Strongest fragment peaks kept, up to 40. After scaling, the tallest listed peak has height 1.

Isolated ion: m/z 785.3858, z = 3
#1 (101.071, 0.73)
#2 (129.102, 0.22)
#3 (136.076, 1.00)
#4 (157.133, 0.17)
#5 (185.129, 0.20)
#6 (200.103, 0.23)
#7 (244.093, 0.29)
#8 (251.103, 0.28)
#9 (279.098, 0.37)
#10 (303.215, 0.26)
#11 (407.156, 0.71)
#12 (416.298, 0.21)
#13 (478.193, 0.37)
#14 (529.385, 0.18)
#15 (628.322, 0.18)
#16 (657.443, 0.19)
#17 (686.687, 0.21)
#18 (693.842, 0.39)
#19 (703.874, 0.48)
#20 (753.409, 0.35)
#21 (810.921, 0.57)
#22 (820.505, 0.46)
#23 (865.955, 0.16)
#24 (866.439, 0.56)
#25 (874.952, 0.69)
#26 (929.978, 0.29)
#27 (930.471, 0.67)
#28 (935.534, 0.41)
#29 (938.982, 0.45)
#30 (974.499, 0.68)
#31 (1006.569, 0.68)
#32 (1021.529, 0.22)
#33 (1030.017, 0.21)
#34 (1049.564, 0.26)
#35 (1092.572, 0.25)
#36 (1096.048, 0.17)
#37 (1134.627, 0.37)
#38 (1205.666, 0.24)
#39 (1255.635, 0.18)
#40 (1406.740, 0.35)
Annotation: 303.22 y2, 416.30 y3, 529.39 y4, 657.44 y5, 820.51 y6, 935.53 y7, 1006.57 y8, 1134.63 y9, 1205.67 y10, 1406.74 y12, 703.87 y12^2+, 753.41 y13^2+, 810.92 y14^2+, 874.95 y15^2+, 938.98 y16^2+, 974.50 y17^2+, 1096.05 y19^2+, 279.10 b2, 407.16 b3, 478.19 b4, 129.10 y1-18, 866.44 y15-17^2+, 929.98 y16-18^2+, 930.47 y16-17^2+, 1030.02 y18-17^2+, 251.10 a2, 200.10 internal QA, 244.09 internal DQ, 101.07 Imm-Q, 136.08 Imm-Y
Peptide matches:
- YDQAQQDVSNAQADYQIIRK (0.99)
Elemental formula: C100H156N30O36
Monoisotopic mass: 2353.1299 Da
Precursor error: +2.4 ppm
Matched intensity: 85%
Bonds covered: 17 of 19
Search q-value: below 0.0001
Protein: Efflux transporter, RND family, MFP subunit (Celly_1893, F0RCL9)
Protein positions: 145-164
Taxon: Cellulophaga lytica
Neutral mass: 2353.136 Da

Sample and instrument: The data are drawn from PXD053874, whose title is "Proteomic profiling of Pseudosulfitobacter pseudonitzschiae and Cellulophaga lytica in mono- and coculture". The study's record names Cellulophaga lytica and Pseudosulfitobacter pseudonitzschiae. The sample: material: cells from agar colonies; medium: RMAR agar (1.2% agar). Protease used: trypsin. Fragmentation by HCD; spectra measured on Orbitrap Exploris 480.